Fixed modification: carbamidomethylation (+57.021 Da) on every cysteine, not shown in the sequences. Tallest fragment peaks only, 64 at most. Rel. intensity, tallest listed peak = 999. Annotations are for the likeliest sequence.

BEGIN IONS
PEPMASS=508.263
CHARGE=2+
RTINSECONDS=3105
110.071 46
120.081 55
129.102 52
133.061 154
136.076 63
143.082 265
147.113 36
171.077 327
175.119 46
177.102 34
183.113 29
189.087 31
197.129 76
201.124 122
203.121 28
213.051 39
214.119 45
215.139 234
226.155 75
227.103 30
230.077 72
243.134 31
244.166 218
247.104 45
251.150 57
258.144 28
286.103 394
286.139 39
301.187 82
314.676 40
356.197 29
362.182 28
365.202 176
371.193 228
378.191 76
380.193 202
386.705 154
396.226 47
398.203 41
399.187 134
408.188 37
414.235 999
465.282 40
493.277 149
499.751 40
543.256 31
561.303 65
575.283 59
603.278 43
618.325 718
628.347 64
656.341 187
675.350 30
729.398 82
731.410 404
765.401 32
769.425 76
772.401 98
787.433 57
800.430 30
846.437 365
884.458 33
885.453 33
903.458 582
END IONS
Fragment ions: 133.061 -> y1 +N; 247.104 -> y2 +N; 243.134 -> b2 +LE; 380.193 -> b3 +H; 493.277 -> b4 +L; 656.341 -> b5 +Y; 769.425 -> b6 +L; 230.077 -> y2-NH3; 362.182 -> b3-H2O; 215.139 -> a2; 465.282 -> a4; 628.347 -> a5; 499.751 -> precursor-NH3(2+); 110.071 -> imm H; 136.076 -> imm Y
Putative IDs:
#1 LEHLYLNN (prob. 0.85)
#2 another sequence or form (prob. 0.15)
PTMs: none
Calculated mass: 1014.5134 Da
Share of listed intensity explained: 18%
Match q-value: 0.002
Source protein: Prolargin (PRELP, P51888)
Position in protein: 313-320
Organism: Homo sapiens
Stretches of unproven order: L1-E2

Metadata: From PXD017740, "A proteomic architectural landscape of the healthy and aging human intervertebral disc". The material is from Homo sapiens. Spatial proteomics of human lumbar intervertebral discs from a young and an aged cadaver, sampling 11 locations (outer and inner annulus fibrosus, nucleus pulposus and transition zone) across three disc levels to build a reference proteome and describe age-related changes. Sample details: material: intervertebral disc; extract: 4M guanidine hydrochloride extract, tryptic peptides; fraction: high pH reversed-phase fraction 2. Proteins were cut into peptides with trypsin. The measurements used Orbitrap Fusion Lumos as the mass spectrometer and HCD for fragmentation.